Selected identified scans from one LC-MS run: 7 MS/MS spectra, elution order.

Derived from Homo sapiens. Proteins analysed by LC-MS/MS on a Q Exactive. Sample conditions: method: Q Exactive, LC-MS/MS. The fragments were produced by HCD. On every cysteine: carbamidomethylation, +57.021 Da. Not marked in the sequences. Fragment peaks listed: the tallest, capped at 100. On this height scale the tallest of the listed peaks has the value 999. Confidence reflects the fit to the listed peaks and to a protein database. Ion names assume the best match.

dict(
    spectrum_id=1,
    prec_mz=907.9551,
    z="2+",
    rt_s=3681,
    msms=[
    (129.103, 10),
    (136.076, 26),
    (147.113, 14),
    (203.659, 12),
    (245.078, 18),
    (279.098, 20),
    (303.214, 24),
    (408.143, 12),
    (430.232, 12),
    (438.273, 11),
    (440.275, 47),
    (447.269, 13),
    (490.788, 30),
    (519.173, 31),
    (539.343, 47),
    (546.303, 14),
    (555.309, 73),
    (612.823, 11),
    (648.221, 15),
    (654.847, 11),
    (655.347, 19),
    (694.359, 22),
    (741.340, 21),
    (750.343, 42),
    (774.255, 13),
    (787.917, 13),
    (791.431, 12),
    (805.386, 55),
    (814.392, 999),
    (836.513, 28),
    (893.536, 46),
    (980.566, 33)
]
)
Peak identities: y1 +K (147.113); y2 +R (303.214); y3 +H (440.275); y4 +V (539.343); y7 +PSI (836.513); y8 +G (893.536); y8(2+) (447.269); y9 +S (980.566); y9(2+) (490.788); y10(2+) +E (555.309); y11(2+) +D (612.823); y12(2+) +Y (694.359); y1-H2O (129.103); y10-H2O(2+) (546.303); y14-NH3(2+) (814.392); int(DE) (245.078); int(YD) (279.098); int(EYD) (408.143); immonium Y (136.076)
Interpretation: [+42.0106]-KQEYDESGPSIVHRK
Confidence in the match: 90%
Monoisotopic mass: 1813.8959 Da | Bond coverage: 10 of 14 | Order not fixed by the main ion series: K1-E3, P9-I11

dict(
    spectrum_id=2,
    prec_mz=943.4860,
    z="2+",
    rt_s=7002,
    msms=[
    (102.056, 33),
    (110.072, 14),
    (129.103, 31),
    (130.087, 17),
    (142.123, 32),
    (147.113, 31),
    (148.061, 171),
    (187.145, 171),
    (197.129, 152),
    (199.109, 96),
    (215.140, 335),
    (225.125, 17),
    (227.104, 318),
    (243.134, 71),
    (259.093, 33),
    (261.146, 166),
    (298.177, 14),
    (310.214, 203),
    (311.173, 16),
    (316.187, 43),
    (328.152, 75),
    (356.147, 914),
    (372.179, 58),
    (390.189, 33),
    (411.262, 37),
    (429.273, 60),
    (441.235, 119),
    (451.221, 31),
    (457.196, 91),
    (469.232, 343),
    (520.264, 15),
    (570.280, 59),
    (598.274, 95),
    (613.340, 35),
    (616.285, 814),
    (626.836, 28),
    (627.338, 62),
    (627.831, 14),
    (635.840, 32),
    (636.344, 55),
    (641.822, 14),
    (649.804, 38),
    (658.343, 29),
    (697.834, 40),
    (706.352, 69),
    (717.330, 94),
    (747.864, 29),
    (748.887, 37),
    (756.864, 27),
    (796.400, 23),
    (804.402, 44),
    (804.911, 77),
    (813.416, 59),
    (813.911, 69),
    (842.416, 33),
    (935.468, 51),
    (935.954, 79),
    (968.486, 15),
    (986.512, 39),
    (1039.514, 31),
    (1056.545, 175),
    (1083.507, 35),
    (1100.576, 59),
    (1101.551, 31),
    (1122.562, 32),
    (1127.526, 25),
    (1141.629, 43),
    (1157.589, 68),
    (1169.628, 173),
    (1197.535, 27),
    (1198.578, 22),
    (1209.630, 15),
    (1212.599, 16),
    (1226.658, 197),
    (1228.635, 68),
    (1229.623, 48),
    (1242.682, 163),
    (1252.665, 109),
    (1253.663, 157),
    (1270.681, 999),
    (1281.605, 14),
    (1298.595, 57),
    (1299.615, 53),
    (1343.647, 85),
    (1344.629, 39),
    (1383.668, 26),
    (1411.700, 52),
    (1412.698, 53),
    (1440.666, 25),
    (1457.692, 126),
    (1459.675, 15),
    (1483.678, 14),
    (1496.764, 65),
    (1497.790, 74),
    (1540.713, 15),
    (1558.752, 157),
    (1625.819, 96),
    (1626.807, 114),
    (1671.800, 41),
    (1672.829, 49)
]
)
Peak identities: y1 +E (148.061); y2 +I (261.146); y3 +E (390.189); y5 +PE (616.285); y6 +T (717.330); y8 +RL (986.512); y9 +N (1100.576); y10 +Q (1228.635); y11 +D (1343.647); y12 +N (1457.692); y13 +T (1558.752); b2 +IT (215.140); b4 +IT (429.273); b6 +ND (658.343); b9 +QNR (1056.545); b10 +L (1169.628); b11 +T (1270.681); b11(2+) (635.840); b13 +PE (1496.764); b13(2+) (748.887); b14 +E (1625.819); b14(2+) (813.416); y2-H2O (243.134); y3-H2O (372.179); y5-H2O (598.274); y12-NH3 (1440.666); y13-H2O (1540.713); b2-H2O (197.129); b3-H2O (310.214); b4-H2O (411.262); b9-NH3 (1039.514); b9-NH3(2+) (520.264); b11-H2O (1252.665); b11-NH3 (1253.663); b11-H2O(2+) (626.836); b11-NH3(2+) (627.338); b14-H2O(2+) (804.402); b14-NH3(2+) (804.911); a2 (187.145); a11 (1242.682); int(TP) (199.109); int(PE) (227.104); int(EE) (259.093); int(TIT-H2O) (298.177); int(TIT) (316.187); int(TPE) (328.152); int(PEE) (356.147); int(LTPE) (441.235); int(TPEE) (457.196); int(PEEI) (469.232); immonium E (102.056); b14(2+) M+1 (813.911)
Interpretation: ITITNDQNRLTPEEIE
Confidence in the match: 99%
Monoisotopic mass: 1884.9429 Da | Bond coverage: 13 of 15 | Order not fixed by the main ion series: I1-T2, P12-E13

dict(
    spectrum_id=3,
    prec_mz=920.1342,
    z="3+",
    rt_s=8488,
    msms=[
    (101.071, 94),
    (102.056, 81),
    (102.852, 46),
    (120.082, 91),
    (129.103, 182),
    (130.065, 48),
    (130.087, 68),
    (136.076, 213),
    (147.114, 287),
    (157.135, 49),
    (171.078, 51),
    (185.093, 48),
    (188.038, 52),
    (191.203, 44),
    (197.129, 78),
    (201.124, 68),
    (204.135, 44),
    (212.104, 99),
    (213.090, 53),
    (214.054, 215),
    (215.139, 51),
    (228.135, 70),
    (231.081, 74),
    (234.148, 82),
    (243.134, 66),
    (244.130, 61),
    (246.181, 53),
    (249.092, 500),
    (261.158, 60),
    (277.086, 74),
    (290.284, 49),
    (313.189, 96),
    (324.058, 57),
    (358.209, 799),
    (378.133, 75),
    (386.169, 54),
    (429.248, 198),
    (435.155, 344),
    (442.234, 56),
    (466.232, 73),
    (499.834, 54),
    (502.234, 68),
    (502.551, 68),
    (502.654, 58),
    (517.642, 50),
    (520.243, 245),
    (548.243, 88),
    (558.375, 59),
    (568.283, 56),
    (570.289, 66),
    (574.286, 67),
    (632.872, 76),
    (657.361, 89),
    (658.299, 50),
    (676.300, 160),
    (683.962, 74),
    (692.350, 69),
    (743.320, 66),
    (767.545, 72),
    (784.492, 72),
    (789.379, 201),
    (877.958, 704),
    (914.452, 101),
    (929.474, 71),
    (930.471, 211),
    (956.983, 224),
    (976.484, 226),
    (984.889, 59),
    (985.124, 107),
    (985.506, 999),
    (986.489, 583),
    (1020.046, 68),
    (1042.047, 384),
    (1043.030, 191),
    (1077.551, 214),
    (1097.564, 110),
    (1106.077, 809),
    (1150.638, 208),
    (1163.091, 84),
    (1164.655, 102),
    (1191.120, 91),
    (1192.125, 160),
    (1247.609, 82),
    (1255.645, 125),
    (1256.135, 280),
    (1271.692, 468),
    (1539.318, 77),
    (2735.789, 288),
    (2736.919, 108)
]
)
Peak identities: y1 +K (147.114); y2 +N (261.158); y3 +P (358.209); y4 +A (429.248); y9 (930.471); y17(2+) (877.958); y19(2+) +GT (956.983); y20(2+) +G (985.506); y21(2+) +I (1042.047); y22(2+) +A (1077.551); y23(2+) +G (1106.077); y25(2+) +GI (1191.120); y26(2+) +E (1255.645); b2 +TM[+15.9949] (249.092); b3 +E (378.133); b4 +G (435.155); b5 +I (548.243); b7 +GA (676.300); b8 +I (789.379); y1-H2O (129.103); y1-NH3 (130.087); y2-NH3 (244.130); y20-H2O(2+) (976.484); y23-NH3(2+) (1097.564); b2-CH4SO (185.093); b2-H2O (231.081); b7-H2O (658.299); a5 (520.243); parent-NH3(3+) (914.452); int(PN) (212.104); int(GIG) (228.135); int(M[+15.9949]E) (277.086); int(PGAEF) (502.234); immonium E (102.056); immonium F (120.082)
Interpretation: TM[+15.9949]EGIGAIGGTPPAFNRAAPGAEFAPNK
Confidence in the match: 99%
Monoisotopic mass: 2757.3544 Da | Bond coverage: 14 of 27 | Order not fixed by the main ion series: T1-M2, G10-T11, P12-A19, P20-F24

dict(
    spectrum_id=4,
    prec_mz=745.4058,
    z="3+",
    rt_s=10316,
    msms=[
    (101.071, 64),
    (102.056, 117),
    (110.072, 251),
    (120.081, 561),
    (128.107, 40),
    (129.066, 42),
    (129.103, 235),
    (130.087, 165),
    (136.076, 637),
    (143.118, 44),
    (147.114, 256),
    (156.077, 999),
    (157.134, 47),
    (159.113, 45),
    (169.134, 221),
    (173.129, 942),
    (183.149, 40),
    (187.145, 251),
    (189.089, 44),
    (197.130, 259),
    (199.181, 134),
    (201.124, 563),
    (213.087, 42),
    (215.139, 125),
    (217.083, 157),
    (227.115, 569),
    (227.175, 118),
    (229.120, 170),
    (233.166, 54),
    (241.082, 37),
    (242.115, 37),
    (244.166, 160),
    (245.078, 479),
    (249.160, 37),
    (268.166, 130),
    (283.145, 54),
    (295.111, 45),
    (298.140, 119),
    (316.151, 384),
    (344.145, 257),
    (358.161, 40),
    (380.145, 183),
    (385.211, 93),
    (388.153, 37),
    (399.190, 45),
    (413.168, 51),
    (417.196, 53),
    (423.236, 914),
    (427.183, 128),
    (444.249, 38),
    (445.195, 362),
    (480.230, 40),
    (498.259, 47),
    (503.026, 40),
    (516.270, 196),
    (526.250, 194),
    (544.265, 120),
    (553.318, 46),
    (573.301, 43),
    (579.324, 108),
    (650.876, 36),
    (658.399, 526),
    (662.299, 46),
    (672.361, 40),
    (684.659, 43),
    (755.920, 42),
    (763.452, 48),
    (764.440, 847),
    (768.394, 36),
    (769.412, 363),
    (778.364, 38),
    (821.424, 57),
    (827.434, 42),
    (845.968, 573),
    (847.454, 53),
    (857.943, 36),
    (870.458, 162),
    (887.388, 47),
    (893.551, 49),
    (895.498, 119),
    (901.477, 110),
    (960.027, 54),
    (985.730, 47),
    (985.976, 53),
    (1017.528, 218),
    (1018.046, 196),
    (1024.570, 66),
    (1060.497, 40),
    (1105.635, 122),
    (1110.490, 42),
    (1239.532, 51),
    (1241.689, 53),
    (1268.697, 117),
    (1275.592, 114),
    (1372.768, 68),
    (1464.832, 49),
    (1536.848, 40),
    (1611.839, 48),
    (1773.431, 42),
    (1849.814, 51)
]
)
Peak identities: y1 +H (156.077); y2 +A (227.115); y4 +PV (423.236); y6 +GV (579.324); y13(2+) (658.399); y15(2+) +PD (764.440); y16(2+) +Y (845.968); y17(2+) +V (895.498); y18(2+) +E (960.027); y19(2+) +D (1017.528); b2 +SL (201.124); b3 +D (316.151); b4 +E (445.195); b5 +V (544.265); y15-NH3(2+) (755.920); b3-H2O (298.140); b4-H2O (427.183); b5-H2O (526.250); a2 (173.129); a5 (516.270); int(PV-CO) (169.134); int(PV) (197.130); int(PD) (213.087); int(DE-CO) (217.083); int(LD) (229.120); int(DE) (245.078); int(PVA) (268.166); int(DEV) (344.145); int(LDE) (358.161); immonium E (102.056); immonium H (110.072); immonium Y (136.076)
Interpretation: SLDEVYPDPVRVVSVGVPVAH
Confidence in the match: 99%
Monoisotopic mass: 2233.1743 Da | Bond coverage: 10 of 20 | Order not fixed by the main ion series: S1-L2, P7-D8, P9-V15, G16-V17, P18-V19

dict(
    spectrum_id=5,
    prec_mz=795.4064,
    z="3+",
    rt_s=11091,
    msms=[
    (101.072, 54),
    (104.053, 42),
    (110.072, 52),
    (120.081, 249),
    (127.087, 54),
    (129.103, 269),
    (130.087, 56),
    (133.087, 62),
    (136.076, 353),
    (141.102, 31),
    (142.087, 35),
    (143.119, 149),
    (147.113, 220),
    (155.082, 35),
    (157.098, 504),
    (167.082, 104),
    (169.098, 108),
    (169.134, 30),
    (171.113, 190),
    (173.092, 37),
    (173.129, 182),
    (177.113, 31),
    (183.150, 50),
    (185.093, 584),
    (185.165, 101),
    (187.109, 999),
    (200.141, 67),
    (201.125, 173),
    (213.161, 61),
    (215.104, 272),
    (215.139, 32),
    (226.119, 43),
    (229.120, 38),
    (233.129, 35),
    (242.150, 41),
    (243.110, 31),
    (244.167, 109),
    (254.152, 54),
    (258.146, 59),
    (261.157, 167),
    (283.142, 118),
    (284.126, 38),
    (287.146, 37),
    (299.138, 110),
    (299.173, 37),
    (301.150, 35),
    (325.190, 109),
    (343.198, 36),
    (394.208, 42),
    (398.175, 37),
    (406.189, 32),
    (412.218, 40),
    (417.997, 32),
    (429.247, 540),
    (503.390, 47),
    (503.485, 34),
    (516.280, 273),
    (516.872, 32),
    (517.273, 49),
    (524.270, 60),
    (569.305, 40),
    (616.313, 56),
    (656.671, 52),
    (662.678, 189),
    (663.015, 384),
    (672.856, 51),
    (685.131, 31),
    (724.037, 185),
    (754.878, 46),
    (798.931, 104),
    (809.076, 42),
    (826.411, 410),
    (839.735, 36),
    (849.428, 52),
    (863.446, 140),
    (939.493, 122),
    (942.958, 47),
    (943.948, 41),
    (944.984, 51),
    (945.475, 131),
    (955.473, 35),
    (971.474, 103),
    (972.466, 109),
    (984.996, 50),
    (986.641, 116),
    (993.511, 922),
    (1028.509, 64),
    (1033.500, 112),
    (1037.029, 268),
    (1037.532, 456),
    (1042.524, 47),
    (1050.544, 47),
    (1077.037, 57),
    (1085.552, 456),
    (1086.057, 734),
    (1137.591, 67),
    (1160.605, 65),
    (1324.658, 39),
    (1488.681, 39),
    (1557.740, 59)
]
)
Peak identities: y1 +K (147.113); y2 +N (261.157); y4 +PA (429.247); y5 +S (516.280); y7 +YF (826.411); y8 +I (939.493); y10 +PT (1137.591); y10(2+) (569.305); y14(2+) (798.931); y15(2+) +E (863.446); y16(2+) +Y (944.984); y17(2+) +P (993.511); y18(2+) +S (1037.029); y19(2+) +P (1085.552); y19(3+) (724.037); b2 +DV (215.104); y1-H2O (129.103); y1-NH3 (130.087); y4-NH3 (412.218); y12-NH3 (1324.658); y17-NH3(2+) (984.996); y18-NH3(2+) (1028.509); y19-NH3(2+) (1077.037); a2 (187.109); int(PA-CO) (141.102); int(PS-CO) (157.098); int(PS-H2O) (167.082); int(PA) (169.098); int(PS) (185.093); int(EV-CO) (201.125); int(TI) (215.139); int(EV) (229.120); int(PAN) (283.142); int(YFS) (398.175); immonium F (120.081); immonium Y (136.076); y18(2+) M+1 (1037.532); y19(2+) M+1 (1086.057)
Interpretation: DVPSPYEVRGFPTIYFSPANK
Confidence in the match: 99%
Monoisotopic mass: 2383.1848 Da | Bond coverage: 13 of 20 | Order not fixed by the main ion series: D1-V2, V8-F11, P12-T13, Y15-F16, P18-A19

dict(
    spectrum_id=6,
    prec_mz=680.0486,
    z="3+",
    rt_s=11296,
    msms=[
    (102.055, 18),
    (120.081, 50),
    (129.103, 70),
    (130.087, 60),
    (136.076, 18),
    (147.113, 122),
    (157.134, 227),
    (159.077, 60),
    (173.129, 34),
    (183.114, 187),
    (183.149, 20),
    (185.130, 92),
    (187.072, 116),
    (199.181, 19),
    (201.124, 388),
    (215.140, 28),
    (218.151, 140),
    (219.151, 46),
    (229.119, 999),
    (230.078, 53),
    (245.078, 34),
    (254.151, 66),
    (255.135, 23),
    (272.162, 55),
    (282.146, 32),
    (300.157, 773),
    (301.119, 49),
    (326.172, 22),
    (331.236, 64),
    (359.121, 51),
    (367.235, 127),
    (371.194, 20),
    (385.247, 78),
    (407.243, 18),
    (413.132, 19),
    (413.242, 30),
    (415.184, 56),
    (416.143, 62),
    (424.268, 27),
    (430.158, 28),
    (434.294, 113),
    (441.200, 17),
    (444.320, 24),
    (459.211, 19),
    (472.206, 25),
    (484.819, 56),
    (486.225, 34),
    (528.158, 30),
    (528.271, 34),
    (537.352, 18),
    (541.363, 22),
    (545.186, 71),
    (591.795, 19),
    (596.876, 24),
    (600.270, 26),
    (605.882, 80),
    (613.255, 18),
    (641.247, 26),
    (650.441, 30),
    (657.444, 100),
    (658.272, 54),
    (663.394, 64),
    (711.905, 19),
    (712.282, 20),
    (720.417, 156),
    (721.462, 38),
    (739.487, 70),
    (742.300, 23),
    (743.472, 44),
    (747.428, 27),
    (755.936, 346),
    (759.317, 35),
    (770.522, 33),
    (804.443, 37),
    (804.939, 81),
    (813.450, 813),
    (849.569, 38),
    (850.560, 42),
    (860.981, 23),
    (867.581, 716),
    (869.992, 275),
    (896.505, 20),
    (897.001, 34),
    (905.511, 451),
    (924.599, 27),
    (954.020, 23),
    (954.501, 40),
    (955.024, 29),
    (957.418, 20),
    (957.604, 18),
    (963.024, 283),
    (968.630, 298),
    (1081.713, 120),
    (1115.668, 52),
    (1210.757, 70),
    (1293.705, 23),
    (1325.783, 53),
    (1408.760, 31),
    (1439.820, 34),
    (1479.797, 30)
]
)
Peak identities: y1 +K (147.113); y2 +A (218.151); y3 +L (331.236); y4 +I (444.320); y6 +GR (657.444); y7 +L (770.522); y8 +P (867.581); y8(2+) (434.294); y9 +T (968.630); y9(2+) (484.819); y10 +L (1081.713); y10(2+) (541.363); y11 +E (1210.757); y11(2+) (605.882); y12 +D (1325.783); y12(2+) (663.394); y13 +N (1439.820); y13(2+) (720.417); y14(2+) +A (755.936); y15(2+) +D (813.450); y16(2+) +L (869.992); y17(2+) +A (905.511); y18(2+) +D (963.024); b2 +LD (229.119); b3 +A (300.157); b4 +L (413.242); b5 +D (528.271); b9 (957.418); y1-H2O (129.103); y1-NH3 (130.087); y8-NH3 (850.560); y11-H2O(2+) (596.876); y13-NH3(2+) (711.905); y14-NH3(2+) (747.428); y15-H2O(2+) (804.443); y15-NH3(2+) (804.939); y16-H2O(2+) (860.981); y17-H2O(2+) (896.505); y17-NH3(2+) (897.001); y18-H2O(2+) (954.020); b3-H2O (282.146); a2 (201.124); a3 (272.162); a4 (385.247); int(AL-CO) (157.134); int(DA-CO) (159.077); int(AL) (185.130); int(DA) (187.072); int(LT) (215.140); int(ND) (230.078); int(DE) (245.078); int(NDE) (359.121); int(ALDA) (371.194); int(DALD) (415.184); int(DAND) (416.143); int(PLGR) (424.268); int(ANDE) (430.158); int(DELT) (459.211); int(NDEL) (472.206); int(PLGRI) (537.352); int(PLGRIL) (650.441); immonium E (102.055)
Interpretation: LDALDANDELTPLGRILAK
Confidence in the match: 99%
Monoisotopic mass: 2037.1106 Da | Bond coverage: 17 of 18 | Order not fixed by the main ion series: G14-R15

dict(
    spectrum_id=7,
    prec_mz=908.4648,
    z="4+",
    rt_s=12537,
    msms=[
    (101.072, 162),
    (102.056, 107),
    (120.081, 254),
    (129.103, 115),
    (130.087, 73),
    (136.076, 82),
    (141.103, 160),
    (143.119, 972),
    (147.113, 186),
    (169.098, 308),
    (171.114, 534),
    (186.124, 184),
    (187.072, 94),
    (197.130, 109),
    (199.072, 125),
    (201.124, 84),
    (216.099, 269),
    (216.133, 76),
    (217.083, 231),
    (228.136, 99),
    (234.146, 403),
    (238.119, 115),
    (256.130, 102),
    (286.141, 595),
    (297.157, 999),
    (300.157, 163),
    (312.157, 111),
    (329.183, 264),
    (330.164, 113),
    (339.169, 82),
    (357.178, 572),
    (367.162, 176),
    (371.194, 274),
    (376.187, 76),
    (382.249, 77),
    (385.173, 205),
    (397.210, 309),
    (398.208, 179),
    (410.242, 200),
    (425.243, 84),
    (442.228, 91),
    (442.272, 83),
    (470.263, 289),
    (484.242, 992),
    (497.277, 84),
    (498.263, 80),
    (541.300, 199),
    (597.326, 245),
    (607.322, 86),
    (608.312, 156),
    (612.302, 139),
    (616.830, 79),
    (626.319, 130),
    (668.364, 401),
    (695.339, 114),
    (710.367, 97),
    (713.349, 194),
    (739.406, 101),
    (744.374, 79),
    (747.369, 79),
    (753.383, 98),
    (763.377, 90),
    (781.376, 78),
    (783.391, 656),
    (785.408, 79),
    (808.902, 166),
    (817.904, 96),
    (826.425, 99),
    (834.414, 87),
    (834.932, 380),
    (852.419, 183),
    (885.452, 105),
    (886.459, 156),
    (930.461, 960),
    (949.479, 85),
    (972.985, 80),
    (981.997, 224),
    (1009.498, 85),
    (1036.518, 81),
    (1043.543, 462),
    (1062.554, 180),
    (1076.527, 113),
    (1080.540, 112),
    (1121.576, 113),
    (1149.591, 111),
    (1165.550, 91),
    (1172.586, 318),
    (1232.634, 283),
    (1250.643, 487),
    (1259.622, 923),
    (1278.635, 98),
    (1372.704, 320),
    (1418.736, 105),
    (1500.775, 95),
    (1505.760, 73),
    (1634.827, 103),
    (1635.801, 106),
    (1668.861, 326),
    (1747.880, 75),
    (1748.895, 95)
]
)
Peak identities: y1 +K (147.113); y2 +S (234.146); y3 +Y (397.210); y4 +S (484.242); y5 +I (597.326); y6 +A (668.364); y7 +D (783.391); y8 +F (930.461); y9 +L (1043.543); y10 +E (1172.586); y11 +S (1259.622); y12 +I (1372.704); y13 +Q (1500.775); y15 +PA (1668.861); y15(2+) (834.932); y16(2+) +T (885.452); b2 +AV (171.114); b3 +D (286.141); b4 +A (357.178); b5 +L (470.263); b6 +A (541.300); b9 +SSH (852.419); b10 +P (949.479); b11 +L (1062.554); b12 +S (1149.591); b13 +T (1250.643); b15 +PA (1418.736); b16 +S (1505.760); b16(2+) (753.383); b17(2+) +E (817.904); b18 +I (1747.880); b20(2+) +NT (981.997); y1-H2O (129.103); y1-NH3 (130.087); y2-H2O (216.133); y15-NH3(2+) (826.425); b4-H2O (339.169); b9-H2O (834.414); b13-H2O (1232.634); b16-H2O(2+) (744.374); b17-H2O(2+) (808.902); b20-H2O(2+) (972.985); a2 (143.119); a4 (329.183); int(PA-CO) (141.103); int(PA) (169.098); int(DA) (187.072); int(SE-H2O) (199.072); int(LS) (201.124); int(NT) (216.099); int(SE) (217.083); int(IN) (228.136); int(PAS-H2O) (238.119); int(PAS) (256.130); int(PAQ) (297.157); int(DAL) (300.157); int(DALA) (371.194); int(LFD) (376.187); int(PASE) (385.173); int(TPAQ) (398.208); int(PAQI) (410.242); int(PAQIS) (497.277); int(PASEIN) (612.302); int(PAQISE) (626.319); immonium Q (101.072); immonium E (102.056); immonium F (120.081); immonium Y (136.076); b18 M+1 (1748.895)
Interpretation: AVDALASSHPLSTPASEINTPAQISELFDAISYSK
Confidence in the match: 99%
Monoisotopic mass: 3629.8101 Da | Bond coverage: 29 of 34 | Order not fixed by the main ion series: A1-V2, S7-H9, P14-A15, P21-A22